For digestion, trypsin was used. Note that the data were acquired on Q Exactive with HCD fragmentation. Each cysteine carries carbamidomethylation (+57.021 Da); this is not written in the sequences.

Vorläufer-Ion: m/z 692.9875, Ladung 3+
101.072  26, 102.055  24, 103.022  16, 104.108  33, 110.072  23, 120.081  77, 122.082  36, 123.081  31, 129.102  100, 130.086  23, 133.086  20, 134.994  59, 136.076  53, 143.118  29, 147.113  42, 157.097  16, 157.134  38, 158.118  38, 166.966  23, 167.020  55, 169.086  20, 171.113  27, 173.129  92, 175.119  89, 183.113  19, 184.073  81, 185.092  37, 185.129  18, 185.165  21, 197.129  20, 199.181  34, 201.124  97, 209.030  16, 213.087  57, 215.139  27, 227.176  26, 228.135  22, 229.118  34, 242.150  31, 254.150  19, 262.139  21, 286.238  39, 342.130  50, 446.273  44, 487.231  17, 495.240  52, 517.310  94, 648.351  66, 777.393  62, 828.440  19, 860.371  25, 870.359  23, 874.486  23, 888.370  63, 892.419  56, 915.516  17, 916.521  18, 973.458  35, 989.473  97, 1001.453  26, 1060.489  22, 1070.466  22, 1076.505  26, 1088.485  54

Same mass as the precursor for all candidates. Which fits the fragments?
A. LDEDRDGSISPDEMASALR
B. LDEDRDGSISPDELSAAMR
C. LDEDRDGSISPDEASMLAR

Choice A (LDEDRDGSISPDEMASALR). The b and y ions that match come to 13 for A, 11 for B and 11 for C.

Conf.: 0.99
Explained peaks: 102.055 (E immonium) | 175.119 (y1) | 201.124 (a2) | 229.118 (b2) | 342.130 (internal PDE) | 446.273 (y4) | 495.240 (y9^2) | 517.310 (y5) | 648.351 (y6) | 777.393 (y7) | 860.371 (a8) | 870.359 (b8-H2O) | 888.370 (b8) | 892.419 (y8) | 973.458 (a9) | 989.473 (y9) | 1001.453 (b9) | 1060.489 (a10) | 1070.466 (b10-H2O) | 1076.505 (y10) | 1088.485 (b10)